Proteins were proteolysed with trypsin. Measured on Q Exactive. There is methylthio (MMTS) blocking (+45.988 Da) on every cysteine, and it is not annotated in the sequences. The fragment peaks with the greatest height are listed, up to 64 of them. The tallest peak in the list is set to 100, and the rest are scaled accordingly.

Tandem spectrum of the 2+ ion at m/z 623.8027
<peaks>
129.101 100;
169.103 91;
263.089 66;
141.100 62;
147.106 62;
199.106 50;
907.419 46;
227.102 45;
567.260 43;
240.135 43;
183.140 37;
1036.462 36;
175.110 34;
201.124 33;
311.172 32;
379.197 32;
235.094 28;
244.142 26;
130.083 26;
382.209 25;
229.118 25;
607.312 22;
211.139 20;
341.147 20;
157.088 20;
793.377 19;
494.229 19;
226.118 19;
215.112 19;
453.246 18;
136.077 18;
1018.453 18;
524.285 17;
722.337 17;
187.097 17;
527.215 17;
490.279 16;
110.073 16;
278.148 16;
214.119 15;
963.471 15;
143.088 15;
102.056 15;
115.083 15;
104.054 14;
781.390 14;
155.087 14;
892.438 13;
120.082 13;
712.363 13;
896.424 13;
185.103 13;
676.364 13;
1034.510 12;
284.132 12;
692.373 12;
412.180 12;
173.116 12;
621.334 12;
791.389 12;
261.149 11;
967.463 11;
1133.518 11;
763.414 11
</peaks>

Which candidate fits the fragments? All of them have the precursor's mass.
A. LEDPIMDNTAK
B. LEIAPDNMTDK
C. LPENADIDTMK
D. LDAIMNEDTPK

C (LPENADIDTMK). Matched b and y fragment ions: 2 for A, 3 for B, 9 for C and 3 for D.

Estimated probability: 99%
Interpreted peaks:
- y3 +TMK, 379.197
- y4 +D, 494.229
- y5 +I, 607.312
- y6 +D, 722.337
- y7 +A, 793.377
- y8 +N, 907.419
- y9 +E, 1036.462
- y10 +P, 1133.518
- y10++, 567.260
- y1-H2O, 129.101
- y9-H2O, 1018.453
- immonium E, 102.056
- immonium M, 104.054